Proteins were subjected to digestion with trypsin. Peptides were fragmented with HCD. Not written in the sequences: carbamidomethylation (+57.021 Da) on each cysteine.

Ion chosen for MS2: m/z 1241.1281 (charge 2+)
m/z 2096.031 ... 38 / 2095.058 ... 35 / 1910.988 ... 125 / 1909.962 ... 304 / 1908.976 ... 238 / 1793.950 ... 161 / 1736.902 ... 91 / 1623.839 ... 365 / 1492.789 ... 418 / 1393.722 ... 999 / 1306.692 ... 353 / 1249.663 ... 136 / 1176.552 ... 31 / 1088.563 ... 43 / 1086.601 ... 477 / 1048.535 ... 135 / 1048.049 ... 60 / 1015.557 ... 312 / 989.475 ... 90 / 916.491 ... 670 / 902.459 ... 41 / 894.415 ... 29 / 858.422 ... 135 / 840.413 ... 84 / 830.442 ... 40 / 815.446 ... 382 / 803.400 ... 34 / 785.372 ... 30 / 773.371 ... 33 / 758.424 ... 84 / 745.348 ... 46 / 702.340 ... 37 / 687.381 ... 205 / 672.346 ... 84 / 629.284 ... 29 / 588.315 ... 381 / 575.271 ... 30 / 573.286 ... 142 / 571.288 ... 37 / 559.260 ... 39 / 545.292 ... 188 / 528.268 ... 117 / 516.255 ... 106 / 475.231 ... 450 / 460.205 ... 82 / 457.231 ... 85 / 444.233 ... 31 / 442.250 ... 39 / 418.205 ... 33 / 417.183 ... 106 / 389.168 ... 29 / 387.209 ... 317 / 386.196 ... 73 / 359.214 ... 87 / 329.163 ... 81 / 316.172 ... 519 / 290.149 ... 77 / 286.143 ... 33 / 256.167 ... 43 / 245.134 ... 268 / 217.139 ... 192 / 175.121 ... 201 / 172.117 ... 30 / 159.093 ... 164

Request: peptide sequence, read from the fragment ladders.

Precursor at m/z 1241.1281 and 2+, hence neutral mass 2480.242 Da.

y series | from C-terminus | start H2O + H+ (19.018):
y1 175.121: +156.103 = R
y2 290.149: +115.028 = D
y3 418.205: +128.056 = Q
y4 475.231: +57.026 = G
y5 588.315: +113.084 = L/I
y6 687.381: +99.066 = V
y7 758.424: +71.043 = A
y8 815.446: +57.022 = G
y9 916.491: +101.045 = T
y10 1015.557: +99.066 = V
y11 1086.601: +71.044 = A
y12 1249.663: +163.062 = Y
y13 1306.692: +57.029 = G
y14 1393.722: +87.030 = S
y15 1492.789: +99.067 = V
y16 1623.839: +131.050 = M
y18 1793.950: +170.111 = perhaps A + V, or G + L/I (order unknown)
y19 1908.976: +115.026 = tentatively D
y20 2095.058: +186.082 = W
MH+ - last y ion: 386.19 = an open gap

b ladder, read from the N-terminal end, beginning with a proton (1.007):
b2 245.134: +244.127 = perhaps F + P, or L/I + M (order unknown)
b3 316.172: +71.038 = A
b4 387.209: +71.037 = A
b5 573.286: +186.077 = W
b7 745.348: +172.062 = perhaps D + G (order unknown)
b8 858.422: +113.074 = L/I
b9 989.475: +131.053 = M

b 745.348 plus y 1793.950 differs from the neutral mass plus two protons by 57.04 = G

These singly charged ions give only part of the sequence: [244.127 Da]AAW[115.026 Da]GLMVSGYAVTGAVLGQDR. Each L may be isoleucine.

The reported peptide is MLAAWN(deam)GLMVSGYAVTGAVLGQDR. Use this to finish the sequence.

244.127: ML, 244.125 by calculation
115.026: N(deam), 115.027 by calculation
Calculated mass 2480.219 Da; observed 2480.242 Da.

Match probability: 99%
Peak labels: {"175.121": "y(1)", "290.149": "y(2)", "418.205": "y(3)", "475.231": "y(4)", "588.315": "y(5)", "687.381": "y(6)", "758.424": "y(7)", "815.446": "y(8)", "916.491": "y(9)", "1015.557": "y(10)", "1086.601": "y(11)", "1249.663": "y(12)", "1306.692": "y(13)", "1393.722": "y(14)", "1492.789": "y(15)", "1623.839": "y(16)", "1736.902": "y(17)", "1793.950": "y(18)", "1908.976": "y(19)", "2095.058": "y(20)", "245.134": "b(2)", "316.172": "b(3)", "387.209": "b(4)", "573.286": "b(5)", "745.348": "b(7)", "858.422": "b(8)", "989.475": "b(9)", "571.288": "y(5)-NH3", "803.400": "y(16)-H2O 2+", "840.413": "b(8)-H2O", "217.139": "a(2)", "359.214": "a(4)", "545.292": "a(5)", "256.167": "int LAA", "286.143": "int N(deam)GL", "329.163": "int AAW", "417.183": "int N(deam)GLM", "442.250": "int LAAW", "159.093": "Imm-W"}